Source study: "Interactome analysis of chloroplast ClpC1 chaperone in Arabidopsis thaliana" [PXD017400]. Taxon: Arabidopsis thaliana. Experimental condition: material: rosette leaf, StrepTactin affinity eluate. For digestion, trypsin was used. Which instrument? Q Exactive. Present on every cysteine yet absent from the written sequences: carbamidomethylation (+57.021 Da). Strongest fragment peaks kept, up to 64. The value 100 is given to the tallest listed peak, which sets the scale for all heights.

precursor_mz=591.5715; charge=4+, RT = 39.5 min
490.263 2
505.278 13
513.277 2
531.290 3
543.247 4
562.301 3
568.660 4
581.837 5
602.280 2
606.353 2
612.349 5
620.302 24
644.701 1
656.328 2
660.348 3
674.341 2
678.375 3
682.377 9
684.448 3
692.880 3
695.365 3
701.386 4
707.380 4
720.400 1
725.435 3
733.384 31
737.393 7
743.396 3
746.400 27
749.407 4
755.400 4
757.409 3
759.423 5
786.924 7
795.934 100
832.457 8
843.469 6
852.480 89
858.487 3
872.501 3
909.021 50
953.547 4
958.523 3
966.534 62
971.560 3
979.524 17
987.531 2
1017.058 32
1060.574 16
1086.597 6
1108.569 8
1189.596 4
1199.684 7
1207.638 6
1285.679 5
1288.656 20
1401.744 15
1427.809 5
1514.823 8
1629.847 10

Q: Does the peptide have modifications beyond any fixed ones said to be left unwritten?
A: No, nothing to report.

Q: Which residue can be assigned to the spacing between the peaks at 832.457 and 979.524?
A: Gap of 147.067 observed, consistent with residue mass 147.068 for phenylalanine (F).

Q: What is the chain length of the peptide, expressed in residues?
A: It contains 21 residues.

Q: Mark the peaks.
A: y13++ = 795.93 | y14++ = 852.48 | y16++ = 966.53 | y15++ = 909.02 | y17++ = 1017.06 | y6 = 733.38 | y12++ = 746.40 | y5 = 620.30 | y8 = 979.52 | y18++ = 1060.57 | y4 = 505.28 | y11++ = 682.38 | y7 = 832.46 | y9 = 1108.57 | y13-H2O++ = 786.92 | y12-H2O++ = 737.39 | y10 = 1207.64 | y14-H2O++ = 843.47 | y20+++ = 755.40 | y18+++ = 707.38 | y14+++ = 568.66 | b16++ = 872.50 | b14-H2O++ = 757.41 | b13++ = 692.88 | y17+++ = 678.38 | y8++ = 490.26 | int. QRVE = 513.28 | y15+++ = 606.35 | y5-H2O = 602.28 | y16+++ = 644.70

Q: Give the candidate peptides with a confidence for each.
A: VGSSTDLIVQRVEFVLDSDKR
Est. probability: 0.99

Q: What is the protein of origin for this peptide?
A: DEAD-box ATP-dependent RNA helicase 37 (RH37, Q84W89), residues 379 to 399 (not unique: other genes encoding it, 2).